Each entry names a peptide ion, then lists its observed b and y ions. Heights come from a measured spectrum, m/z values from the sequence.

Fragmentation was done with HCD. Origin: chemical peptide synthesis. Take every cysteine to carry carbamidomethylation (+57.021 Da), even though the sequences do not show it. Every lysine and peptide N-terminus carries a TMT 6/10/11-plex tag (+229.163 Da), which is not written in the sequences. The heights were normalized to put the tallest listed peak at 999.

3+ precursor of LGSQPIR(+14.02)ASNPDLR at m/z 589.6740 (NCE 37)
```text
288.203 [999] [y2]
740.409 [769] [b12++]
615.366 [150] [b4]
175.119 [140] [y1]
634.370 [140] [b10++]
772.395 [60] [y7]
343.254 [40] [b1]
400.276 [30] [b2]
487.308 [30] [b3]
701.358 [30] [y6]
712.884 [30] [y13++]
796.952 [30] [b13++]
825.503 [30] [b6]
500.283 [20] [y4]
577.348 [20] [b9++]
614.326 [20] [y5]
712.419 [20] [b5]
498.314 [10] [b7++]
```

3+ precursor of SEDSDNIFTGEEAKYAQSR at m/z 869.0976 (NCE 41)
```text
877.374 [999] [b6]
763.331 [869] [b5]
561.272 [679] [b3]
175.119 [260] [y1]
446.245 [220] [b2]
990.458 [200] [b7]
317.202 [190] [b1]
461.247 [170] [y4]
624.310 [170] [y5]
526.806 [140] [y7++]
648.304 [130] [b4]
1052.605 [110] [y7]
262.151 [100] [y2]
1367.712 [100] [y10]
734.883 [90] [y11++]
1468.759 [90] [y11]
390.210 [80] [y3]
591.327 [80] [y8++]
808.418 [80] [y12++]
1137.526 [80] [b8]
1181.648 [80] [y8]
684.359 [60] [y10++]
921.981 [60] [y14++]
1615.828 [60] [y12]
981.568 [50] [y6]
491.288 [40] [y6++]
1424.638 [40] [b11]
655.849 [30] [y9++]
1023.010 [30] [y16++]
```

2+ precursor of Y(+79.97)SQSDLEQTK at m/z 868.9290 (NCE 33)
```text
890.349 [999] [b5]
847.509 [869] [y5]
376.276 [819] [y1]
473.200 [599] [b1]
477.323 [599] [y2]
605.382 [599] [y3]
734.425 [310] [y4]
1132.476 [280] [b7]
688.290 [260] [b3]
1049.568 [200] [y7]
1264.658 [200] [y9]
560.232 [180] [b2]
1003.434 [160] [b6]
1260.535 [150] [b8]
962.536 [130] [y6]
775.323 [110] [b4]
1177.626 [60] [y8]
1361.582 [40] [b9]
```

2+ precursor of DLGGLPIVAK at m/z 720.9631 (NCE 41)
```text
572.324 [999] [b4]
685.408 [849] [b5]
756.518 [789] [y5]
345.197 [719] [b1]
376.276 [500] [y1]
447.313 [500] [y2]
546.381 [390] [y3]
895.545 [230] [b7]
515.303 [220] [b3]
458.281 [200] [b2]
782.461 [130] [b6]
994.613 [120] [b8]
983.645 [90] [y8]
659.465 [60] [y4]
1096.729 [60] [y9]
869.602 [40] [y6]
926.624 [40] [y7]
1065.651 [40] [b9]
```

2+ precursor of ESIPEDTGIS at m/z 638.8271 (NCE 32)
```text
559.329 [999] [b3]
1058.520 [649] [b8]
900.451 [160] [b6]
785.424 [150] [b5]
219.134 [80] [y2]
446.245 [70] [b2]
1001.499 [70] [b7]
359.213 [30] [b1]
718.325 [20] [y7]
```

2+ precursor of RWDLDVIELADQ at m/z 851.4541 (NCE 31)
```text
628.845 [999] [b8++]
778.420 [539] [b11++]
685.388 [450] [b9++]
262.103 [300] [y2]
147.076 [270] [y1]
564.324 [230] [b7++]
915.489 [210] [b5]
507.782 [200] [b6++]
720.906 [190] [b10++]
1256.684 [180] [b8]
687.378 [130] [b3]
1014.557 [120] [b6]
333.140 [90] [y3]
1127.641 [80] [b7]
787.420 [70] [y7]
446.225 [60] [y4]
1369.768 [60] [b9]
1440.805 [50] [b10]
386.271 [40] [b1]
575.267 [30] [y5]
800.462 [30] [b4]
1555.832 [30] [b11]
```

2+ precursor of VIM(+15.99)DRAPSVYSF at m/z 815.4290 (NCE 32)
```text
329.239 [999] [b1]
926.473 [999] [y8]
689.374 [749] [b10++]
253.118 [500] [y2]
442.323 [500] [b2]
732.890 [500] [b11++]
166.086 [250] [y1]
607.842 [250] [b9++]
699.335 [250] [y6]
704.385 [250] [b4]
1301.620 [250] [y11]
```

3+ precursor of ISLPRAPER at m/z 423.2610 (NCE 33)
```text
175.119 [999] [y1]
430.286 [939] [b2]
547.332 [769] [b8++]
543.370 [519] [b3]
398.766 [470] [b5++]
472.251 [460] [y4]
401.214 [370] [y3]
463.264 [240] [y8++]
434.284 [230] [b6++]
343.254 [190] [b1]
363.206 [110] [y6++]
201.111 [100] [y3++]
419.748 [50] [y7++]
236.629 [40] [y4++]
304.162 [30] [y2]
482.811 [30] [b7++]
725.405 [20] [y6]
```

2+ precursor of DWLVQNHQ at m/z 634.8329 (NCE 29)
```text
284.135 [999] [y2]
561.798 [989] [b7++]
644.361 [899] [b3]
743.429 [769] [b4]
985.530 [719] [b6]
345.197 [609] [b1]
871.488 [609] [b5]
147.076 [549] [y1]
398.178 [360] [y3]
531.276 [330] [b2]
526.237 [170] [y4]
625.305 [120] [y5]
1122.589 [70] [b7]
924.469 [60] [y7]
738.389 [30] [y6]
```

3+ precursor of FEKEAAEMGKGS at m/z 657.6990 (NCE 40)
```text
908.471 [999] [y7]
496.794 [739] [b4++]
632.353 [649] [b7++]
577.351 [609] [y4]
708.391 [519] [y5]
532.313 [500] [b5++]
567.832 [400] [b6++]
506.281 [380] [b2]
377.239 [340] [b1]
837.434 [290] [y6]
979.508 [250] [y8]
733.408 [200] [y10++]
520.329 [160] [y3]
432.273 [150] [b3++]
797.929 [150] [y11++]
697.873 [140] [b8++]
1108.551 [140] [y9]
726.384 [100] [b9++]
992.582 [100] [b4]
1263.698 [90] [b7]
1134.656 [70] [b6]
1063.619 [60] [b5]
419.221 [30] [y6++]
1394.739 [30] [b8]
106.050 [20] [y1]
```